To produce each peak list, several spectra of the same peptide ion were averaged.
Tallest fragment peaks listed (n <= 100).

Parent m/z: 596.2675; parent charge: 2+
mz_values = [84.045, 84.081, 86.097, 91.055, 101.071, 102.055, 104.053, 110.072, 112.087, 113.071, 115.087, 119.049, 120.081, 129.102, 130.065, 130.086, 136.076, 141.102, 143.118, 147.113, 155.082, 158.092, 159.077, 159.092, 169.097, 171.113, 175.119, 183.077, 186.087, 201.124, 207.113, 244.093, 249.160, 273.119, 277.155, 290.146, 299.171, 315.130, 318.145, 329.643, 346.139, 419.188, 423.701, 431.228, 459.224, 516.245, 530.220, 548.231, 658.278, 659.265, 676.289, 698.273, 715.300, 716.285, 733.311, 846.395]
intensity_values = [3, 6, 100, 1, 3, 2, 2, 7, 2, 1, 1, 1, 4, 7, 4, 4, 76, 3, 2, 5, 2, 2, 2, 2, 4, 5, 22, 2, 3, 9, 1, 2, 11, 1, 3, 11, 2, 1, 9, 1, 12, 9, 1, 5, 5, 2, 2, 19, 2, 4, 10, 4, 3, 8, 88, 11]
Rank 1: Q(pyro)AYLGQEEDR, probability 0.99
Formula: C50H74N14O20
Calculated mass: 1190.5204 Da
Share of listed intensity explained: 86%
Order not fixed by the main ion series: Q1-A2
Marked peaks: 175.12 y1; 290.15 y2; 419.19 y3; 548.23 y4; 676.29 y5; 733.31 y6; 846.40 y7; 423.70 y7++; 183.08 b2; 346.14 b3; 459.22 b4; 516.25 b5; 158.09 y1-NH3; 273.12 y2-NH3; 530.22 y4-H2O; 658.28 y5-H2O; 659.27 y5-NH3; 329.64 y5-H2O++; 715.30 y6-H2O; 716.29 y6-NH3; 84.05 a1; 155.08 a2; 318.15 a3; 431.23 a4; 143.12 LG-CO internal; 171.11 LG internal; 186.09 GQ internal; 249.16 YL-CO internal; 277.16 YL internal; 299.17 LGQ internal; 315.13 GQE internal; 86.10 imm L/I; 101.07 imm Q; 102.06 imm E; 112.09 imm R-NH3; 136.08 imm Y

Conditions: Sample: Escherichia coli. How were the ions fragmented? By HCD.